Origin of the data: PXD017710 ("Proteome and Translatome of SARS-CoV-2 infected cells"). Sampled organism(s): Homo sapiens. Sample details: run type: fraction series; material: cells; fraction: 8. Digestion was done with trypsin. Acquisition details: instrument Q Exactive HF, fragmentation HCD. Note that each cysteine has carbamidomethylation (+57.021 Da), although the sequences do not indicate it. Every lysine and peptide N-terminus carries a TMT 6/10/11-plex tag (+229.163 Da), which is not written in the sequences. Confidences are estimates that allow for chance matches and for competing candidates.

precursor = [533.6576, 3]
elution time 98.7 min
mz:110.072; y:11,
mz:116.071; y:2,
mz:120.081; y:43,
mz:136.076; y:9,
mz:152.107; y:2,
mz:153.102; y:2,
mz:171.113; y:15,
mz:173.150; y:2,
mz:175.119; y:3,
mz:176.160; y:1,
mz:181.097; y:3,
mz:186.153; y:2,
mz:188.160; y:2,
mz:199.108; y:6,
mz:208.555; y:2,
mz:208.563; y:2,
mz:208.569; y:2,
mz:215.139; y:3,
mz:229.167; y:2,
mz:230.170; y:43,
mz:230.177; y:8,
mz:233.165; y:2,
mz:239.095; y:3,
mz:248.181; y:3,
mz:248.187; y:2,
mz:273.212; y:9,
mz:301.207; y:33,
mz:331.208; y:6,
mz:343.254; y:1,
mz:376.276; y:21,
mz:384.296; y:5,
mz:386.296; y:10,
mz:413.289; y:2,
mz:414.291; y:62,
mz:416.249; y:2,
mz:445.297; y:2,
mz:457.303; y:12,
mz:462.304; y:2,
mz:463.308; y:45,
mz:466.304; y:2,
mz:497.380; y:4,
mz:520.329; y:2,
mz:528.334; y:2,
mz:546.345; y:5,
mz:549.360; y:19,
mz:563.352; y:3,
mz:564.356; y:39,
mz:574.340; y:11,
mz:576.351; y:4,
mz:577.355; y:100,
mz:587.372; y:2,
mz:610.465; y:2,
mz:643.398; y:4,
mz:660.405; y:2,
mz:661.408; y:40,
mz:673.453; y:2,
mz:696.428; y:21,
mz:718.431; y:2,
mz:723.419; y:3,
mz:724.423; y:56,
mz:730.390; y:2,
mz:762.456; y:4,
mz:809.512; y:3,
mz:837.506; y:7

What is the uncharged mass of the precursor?
Taking the proton mass 1.00728 off the m/z and then multiplying by 3 gives 1597.951 Da.

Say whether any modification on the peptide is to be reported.
None.

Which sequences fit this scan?
ALYFITPTSK 99%

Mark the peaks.
376.276 [y1+ +K], 463.308 [y2+ +S], 564.356 [y3+ +T], 661.408 [y4+ +P], 331.208 [y4++], 762.456 [y5+ +T], 301.207 [b1+ +A], 414.291 [b2+ +L], 577.355 [b3+ +Y], 724.423 [b4+ +F], 837.506 [b5+ +I], 445.297 [y2-H2O+], 546.345 [y3-H2O+], 643.398 [y4-H2O+], 273.212 [a1+], 386.296 [a2+], 549.360 [a3+], 696.428 [a4+], 809.512 [a5+], 171.113 [int. TP-CO], 181.097 [int. TP-H2O], 199.108 [int. TP], 215.139 [int. IT], 120.081 [F immonium], 136.076 [Y immonium], 230.170 [tag ion]

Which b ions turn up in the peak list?
b1, b2, b3, b4 and b5.

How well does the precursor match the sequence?
Against the calculated m/z of 533.6568, the error is +1.5 ppm.

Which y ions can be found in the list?
y1, y2, y3, y4 and y5.